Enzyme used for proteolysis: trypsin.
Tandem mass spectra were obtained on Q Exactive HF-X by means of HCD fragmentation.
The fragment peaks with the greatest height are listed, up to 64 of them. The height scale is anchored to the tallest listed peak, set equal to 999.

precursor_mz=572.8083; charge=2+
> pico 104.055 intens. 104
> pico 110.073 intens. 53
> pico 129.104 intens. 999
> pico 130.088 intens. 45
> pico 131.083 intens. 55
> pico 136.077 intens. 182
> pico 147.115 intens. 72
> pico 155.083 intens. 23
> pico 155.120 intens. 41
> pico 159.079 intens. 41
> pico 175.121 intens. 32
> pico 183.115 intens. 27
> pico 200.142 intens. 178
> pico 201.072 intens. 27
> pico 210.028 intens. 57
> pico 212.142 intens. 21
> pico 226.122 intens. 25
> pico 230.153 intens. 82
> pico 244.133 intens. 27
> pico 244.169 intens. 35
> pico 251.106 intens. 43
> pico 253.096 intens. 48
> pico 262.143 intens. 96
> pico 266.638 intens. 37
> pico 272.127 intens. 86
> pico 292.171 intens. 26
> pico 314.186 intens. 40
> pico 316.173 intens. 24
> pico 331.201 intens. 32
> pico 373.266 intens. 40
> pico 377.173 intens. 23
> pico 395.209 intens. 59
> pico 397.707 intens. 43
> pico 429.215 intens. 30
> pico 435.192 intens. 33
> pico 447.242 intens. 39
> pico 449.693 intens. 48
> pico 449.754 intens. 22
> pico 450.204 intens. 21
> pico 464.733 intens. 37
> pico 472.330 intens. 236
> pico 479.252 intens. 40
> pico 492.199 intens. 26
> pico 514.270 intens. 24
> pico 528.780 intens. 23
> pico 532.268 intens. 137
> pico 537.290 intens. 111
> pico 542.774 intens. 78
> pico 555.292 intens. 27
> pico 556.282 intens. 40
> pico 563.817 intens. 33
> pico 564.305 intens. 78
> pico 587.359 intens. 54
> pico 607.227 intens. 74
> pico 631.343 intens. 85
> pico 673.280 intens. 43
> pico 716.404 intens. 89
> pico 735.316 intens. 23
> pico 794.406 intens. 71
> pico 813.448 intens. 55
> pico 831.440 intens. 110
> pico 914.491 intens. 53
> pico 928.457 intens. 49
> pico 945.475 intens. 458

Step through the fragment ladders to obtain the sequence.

Precursor at m/z 572.8083 and 2+, hence neutral mass 1143.602 Da.

The y series goes from the C-terminus, and its starting value is water plus a proton (19.018):
y ion 472.330: +453.312 = a gap, not read here
y ion 587.359: +115.029 = D
y ion 716.404: +129.045 = E
y ion 945.475: +229.071 = a gap consistent with D + N
End of the y ladder to MH+: 199.13 = a gap consistent with A + K

In the b series, reading runs from the N-terminus and begins at a proton (1.007):
b2 200.142: +199.135 = a gap consistent with A + K
b3 314.186: +114.044 = N
b4 429.215: +115.029 = D
b ion 928.457: +499.242 = a gap, not read here
MH+ less water exceeds the last b ion by 198.14, corresponding to a gap consistent with V + V

Given the precursor mass, the b ion at 928.457 and the y ion at 472.330 break bonds that are 255.17 apart: a gap consistent with R + V

Sequence with mass gaps: <199.135>NDED<255.17><198.14>.

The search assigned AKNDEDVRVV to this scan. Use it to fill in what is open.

The gap of 199.135 is AK, calculated 199.132.
The gap of 255.17 is VR, calculated 255.170.
The gap of 198.14 is VV, calculated 198.137.
Calculated mass 1143.588 Da; observed 1143.602 Da.

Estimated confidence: 99%
Assignments: 183.12 -> b2-NH3 | 200.14 -> b2 | 314.19 -> b3 | 429.22 -> b4 | 464.73 -> b8^2+ | 472.33 -> y4 | 514.27 -> b9^2+ | 528.78 -> y9-NH3^2+ | 537.29 -> y9^2+ | 587.36 -> y5 | 716.40 -> y6 | 928.46 -> b8 | 945.48 -> y8